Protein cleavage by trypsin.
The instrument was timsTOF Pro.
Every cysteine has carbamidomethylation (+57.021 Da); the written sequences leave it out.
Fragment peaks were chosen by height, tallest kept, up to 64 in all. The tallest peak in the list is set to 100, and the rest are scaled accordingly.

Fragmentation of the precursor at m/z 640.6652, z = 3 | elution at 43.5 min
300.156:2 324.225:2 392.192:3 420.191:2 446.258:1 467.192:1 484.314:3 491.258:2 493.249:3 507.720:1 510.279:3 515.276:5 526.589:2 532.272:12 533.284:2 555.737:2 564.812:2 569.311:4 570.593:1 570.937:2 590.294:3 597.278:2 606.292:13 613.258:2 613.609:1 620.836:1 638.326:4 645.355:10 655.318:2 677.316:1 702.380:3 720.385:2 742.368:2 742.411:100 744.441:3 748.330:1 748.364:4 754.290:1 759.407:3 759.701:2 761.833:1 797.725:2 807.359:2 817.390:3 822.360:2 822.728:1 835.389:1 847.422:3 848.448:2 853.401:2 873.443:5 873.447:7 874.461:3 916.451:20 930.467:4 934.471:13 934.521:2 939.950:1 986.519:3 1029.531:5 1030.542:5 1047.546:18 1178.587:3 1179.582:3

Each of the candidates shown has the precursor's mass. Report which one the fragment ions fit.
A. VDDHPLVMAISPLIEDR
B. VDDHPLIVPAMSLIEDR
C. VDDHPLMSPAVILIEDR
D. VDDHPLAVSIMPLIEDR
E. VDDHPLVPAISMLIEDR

Candidate D. The matched b and y ions number 8 for A, 8 for B, 6 for C, 14 for D and 8 for E.

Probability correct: 99%
Annotated peaks: y4 = 532.272, y5 = 645.355, y6 = 742.411, y7 = 873.447, y8 = 986.519, b4 = 467.192, b6 = 677.316, b7 = 748.364, b8 = 847.422, b9 = 934.471, b10 = 1047.546, b11 = 1178.587, b12++ = 638.326, b16++ = 873.443, b9-H2O = 916.451, b10-H2O = 1029.531, b10-H2O++ = 515.276, int(PLI) = 324.225, b10-H2O M+1 = 1030.542, b11 M+1 = 1179.582